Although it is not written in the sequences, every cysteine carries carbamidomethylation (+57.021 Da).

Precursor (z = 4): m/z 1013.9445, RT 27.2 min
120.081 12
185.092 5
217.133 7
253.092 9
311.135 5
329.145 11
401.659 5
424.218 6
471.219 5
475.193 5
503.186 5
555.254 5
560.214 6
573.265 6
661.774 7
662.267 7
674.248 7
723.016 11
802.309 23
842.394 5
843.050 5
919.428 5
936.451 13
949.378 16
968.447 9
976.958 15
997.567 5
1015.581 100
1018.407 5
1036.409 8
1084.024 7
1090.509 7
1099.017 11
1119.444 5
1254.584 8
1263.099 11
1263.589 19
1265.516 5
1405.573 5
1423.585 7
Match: unknown
Observed mass: 4051.749 Da

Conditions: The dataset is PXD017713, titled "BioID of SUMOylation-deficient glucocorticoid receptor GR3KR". The biological material was derived from Homo sapiens. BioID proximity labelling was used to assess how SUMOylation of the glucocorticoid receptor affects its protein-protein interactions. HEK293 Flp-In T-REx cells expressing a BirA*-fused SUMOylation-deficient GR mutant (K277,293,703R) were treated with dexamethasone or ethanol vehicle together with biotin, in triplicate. Recorded for this sample: strain: Flp-In 293 T-REx; material: cells; genotype: BirA*-GR3KR SUMOylation-deficient glucocorticoid receptor (K277,293,703R), tetracycline-inducible; treatment: dexamethasone; time: 6 h; extract: Strep-Tactin biotin pull-down. Proteolysis was carried out with trypsin. How were the spectra acquired? On LTQ Orbitrap Elite, using HCD.